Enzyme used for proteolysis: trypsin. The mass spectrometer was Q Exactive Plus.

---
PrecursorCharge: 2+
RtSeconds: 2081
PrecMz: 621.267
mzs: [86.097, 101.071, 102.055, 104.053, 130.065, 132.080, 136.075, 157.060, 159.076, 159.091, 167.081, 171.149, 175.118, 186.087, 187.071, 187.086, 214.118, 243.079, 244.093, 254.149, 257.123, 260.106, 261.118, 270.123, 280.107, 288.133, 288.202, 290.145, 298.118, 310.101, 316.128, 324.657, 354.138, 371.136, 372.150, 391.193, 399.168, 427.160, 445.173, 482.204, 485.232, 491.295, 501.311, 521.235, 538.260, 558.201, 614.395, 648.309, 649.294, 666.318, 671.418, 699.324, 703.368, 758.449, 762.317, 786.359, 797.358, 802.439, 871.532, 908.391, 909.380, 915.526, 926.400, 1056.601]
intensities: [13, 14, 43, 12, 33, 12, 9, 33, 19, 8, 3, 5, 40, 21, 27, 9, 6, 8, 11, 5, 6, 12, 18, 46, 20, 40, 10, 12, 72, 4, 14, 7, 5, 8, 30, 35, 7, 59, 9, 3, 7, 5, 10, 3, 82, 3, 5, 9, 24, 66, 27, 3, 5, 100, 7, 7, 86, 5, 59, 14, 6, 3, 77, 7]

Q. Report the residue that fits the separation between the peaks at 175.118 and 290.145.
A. Here the gap is 115.027, a match for aspartate (D) with its residue mass of 115.027.

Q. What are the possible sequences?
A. {"EWEMQFTDR": 0.99}

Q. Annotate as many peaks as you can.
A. 797.358 -> y6, 538.260 -> y4, 926.400 -> y7, 298.118 -> b2-H2O, 666.318 -> y5, 427.160 -> b3-H2O, 102.055 -> a1, 175.118 -> y1, 288.133 -> a2, 391.193 -> y3, 649.294 -> y5-NH3, 261.118 -> y4-NH3^2, 101.071 -> Q immonium, 316.128 -> b2, 908.391 -> y7-H2O, 104.053 -> M immonium, 260.106 -> int MQ, 290.145 -> y2, 648.309 -> y5-H2O, 445.173 -> b3, 159.091 -> W immonium, 324.657 -> y5-H2O^2, 909.380 -> y7-NH3, 558.201 -> b4-H2O, 521.235 -> y4-NH3
Looks chimeric with: DAGQISGLNVLR (2+, m/z 621.84): 187.071 -> b2, 244.093 -> b3, 288.202 -> y2, 372.150 -> b4, 485.232 -> b5, 501.311 -> y4, 614.395 -> y5, 671.418 -> y6, 758.449 -> y7, 871.532 -> y8